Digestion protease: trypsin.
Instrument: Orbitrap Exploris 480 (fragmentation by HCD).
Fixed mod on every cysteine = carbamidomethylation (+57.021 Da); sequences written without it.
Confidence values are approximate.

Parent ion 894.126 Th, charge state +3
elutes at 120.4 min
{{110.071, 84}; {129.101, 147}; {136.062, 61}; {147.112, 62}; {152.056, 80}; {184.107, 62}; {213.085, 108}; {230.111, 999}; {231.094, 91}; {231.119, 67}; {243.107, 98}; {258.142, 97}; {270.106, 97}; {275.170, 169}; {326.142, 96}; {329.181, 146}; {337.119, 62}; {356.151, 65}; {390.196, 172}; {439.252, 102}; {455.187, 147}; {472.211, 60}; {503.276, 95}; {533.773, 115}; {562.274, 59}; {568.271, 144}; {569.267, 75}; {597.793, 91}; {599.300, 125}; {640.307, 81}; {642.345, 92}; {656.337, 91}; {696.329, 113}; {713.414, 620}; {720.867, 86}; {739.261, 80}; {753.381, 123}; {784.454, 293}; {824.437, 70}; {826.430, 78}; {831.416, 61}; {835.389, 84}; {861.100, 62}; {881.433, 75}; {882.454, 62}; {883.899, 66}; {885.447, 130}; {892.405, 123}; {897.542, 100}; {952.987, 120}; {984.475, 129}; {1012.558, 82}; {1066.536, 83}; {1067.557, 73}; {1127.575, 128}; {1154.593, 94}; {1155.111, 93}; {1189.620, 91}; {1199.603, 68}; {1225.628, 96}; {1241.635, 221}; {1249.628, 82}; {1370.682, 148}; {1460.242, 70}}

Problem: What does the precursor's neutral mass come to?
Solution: Taking the proton mass 1.00728 off the m/z and then multiplying by 3 gives 2679.356 Da.

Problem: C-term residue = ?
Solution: K, lysine.

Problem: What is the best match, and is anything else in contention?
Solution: TSHEIQKIEMLENDDLAPLIDQK
Chance of being right: 0.99
Not ruled out: n/a

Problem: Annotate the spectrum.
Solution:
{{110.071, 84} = imm(H); {129.101, 147} = y(1)-H2O+; {136.062, 61} = n/a; {147.112, 62} = y(1)+; {152.056, 80} = n/a; {184.107, 62} = n/a; {213.085, 108} = n/a; {230.111, 999} = n/a; {231.094, 91} = n/a; {231.119, 67} = n/a; {243.107, 98} = n/a; {258.142, 97} = y(2)-NH3+; {270.106, 97} = n/a; {275.170, 169} = y(2)+; {326.142, 96} = b(3)+; {329.181, 146} = n/a; {337.119, 62} = n/a; {356.151, 65} = n/a; {390.196, 172} = y(3)+; {439.252, 102} = internal-PLID; {455.187, 147} = b(4)+; {472.211, 60} = n/a; {503.276, 95} = y(4)+; {533.773, 115} = b(9)++; {562.274, 59} = n/a; {568.271, 144} = b(5)+; {569.267, 75} = n/a; {597.793, 91} = n/a; {599.300, 125} = b(10)++; {640.307, 81} = n/a; {642.345, 92} = n/a; {656.337, 91} = n/a; {696.329, 113} = b(6)+; {713.414, 620} = y(6)+; {720.867, 86} = n/a; {739.261, 80} = n/a; {753.381, 123} = n/a; {784.454, 293} = y(7)+; {824.437, 70} = b(7)+; {826.430, 78} = n/a; {831.416, 61} = n/a; {835.389, 84} = n/a; {861.100, 62} = n/a; {881.433, 75} = n/a; {882.454, 62} = n/a; {883.899, 66} = b(15)-NH3++; {885.447, 130} = n/a; {892.405, 123} = b(15)++; {897.542, 100} = y(8)+; {952.987, 120} = n/a; {984.475, 129} = b(17)++; {1012.558, 82} = y(9)+; {1066.536, 83} = b(9)+; {1067.557, 73} = n/a; {1127.575, 128} = y(10)+; {1154.593, 94} = n/a; {1155.111, 93} = n/a; {1189.620, 91} = n/a; {1199.603, 68} = n/a; {1225.628, 96} = n/a; {1241.635, 221} = y(11)+; {1249.628, 82} = n/a; {1370.682, 148} = y(12)+; {1460.242, 70} = n/a}

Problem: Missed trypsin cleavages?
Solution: 1 left uncut: after K7.